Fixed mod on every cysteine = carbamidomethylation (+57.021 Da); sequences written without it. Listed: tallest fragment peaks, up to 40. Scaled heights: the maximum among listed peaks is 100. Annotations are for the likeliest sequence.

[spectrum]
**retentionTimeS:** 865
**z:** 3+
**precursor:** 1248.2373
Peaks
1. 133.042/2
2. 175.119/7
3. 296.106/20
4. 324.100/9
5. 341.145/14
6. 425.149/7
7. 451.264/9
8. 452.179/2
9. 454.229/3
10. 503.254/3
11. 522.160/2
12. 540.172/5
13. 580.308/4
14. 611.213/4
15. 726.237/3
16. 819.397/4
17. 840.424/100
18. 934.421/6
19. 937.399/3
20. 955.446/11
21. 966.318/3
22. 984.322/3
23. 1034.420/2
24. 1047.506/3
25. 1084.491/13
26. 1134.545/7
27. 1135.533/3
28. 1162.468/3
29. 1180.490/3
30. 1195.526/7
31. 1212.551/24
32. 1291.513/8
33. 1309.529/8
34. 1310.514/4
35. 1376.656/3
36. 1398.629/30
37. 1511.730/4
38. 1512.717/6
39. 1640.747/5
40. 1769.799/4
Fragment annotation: 503.254 -> y4, 819.397 -> y7, 934.421 -> y8, 1047.506 -> y9, 1134.545 -> y10, 1376.656 -> y12, 937.399 -> b8, 1180.490 -> b10, 1309.529 -> b11, 1034.420 -> b9-H2O, 1162.468 -> b10-H2O, 1291.513 -> b11-H2O
First choice: ENGIHEEQDQEPQDLFADATVELSLDSTQNNQK, probability 0.90
Mods: none | Molecular formula: C155H240N44O64 | Calculated monoisotopic mass: 3741.6878 Da | Precursor error: +0.6 ppm | Cleavages seen: 9 of 32 | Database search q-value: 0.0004

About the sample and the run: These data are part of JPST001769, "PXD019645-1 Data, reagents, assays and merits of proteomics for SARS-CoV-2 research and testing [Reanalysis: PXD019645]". The enzyme used for digestion was trypsin. Note that the instrument was Orbitrap Fusion Lumos.